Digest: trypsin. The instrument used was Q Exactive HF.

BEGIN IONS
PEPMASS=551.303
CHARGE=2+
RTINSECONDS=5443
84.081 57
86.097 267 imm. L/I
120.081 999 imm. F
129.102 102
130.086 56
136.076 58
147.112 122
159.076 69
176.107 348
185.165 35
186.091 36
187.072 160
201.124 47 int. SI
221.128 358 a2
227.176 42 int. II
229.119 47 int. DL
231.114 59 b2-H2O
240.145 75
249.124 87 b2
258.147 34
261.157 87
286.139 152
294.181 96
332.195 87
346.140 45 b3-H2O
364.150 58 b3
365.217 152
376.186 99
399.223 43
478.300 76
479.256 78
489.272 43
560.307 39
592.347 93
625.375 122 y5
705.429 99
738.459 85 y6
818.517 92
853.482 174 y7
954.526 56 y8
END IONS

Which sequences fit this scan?
* FTDLHSIIR - 0.90

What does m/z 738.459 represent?
Ion: y6. m/z: 738.459. Corresponds to the last 6 residues (LHSIIR), charge 1+.

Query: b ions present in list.
b2 and b3.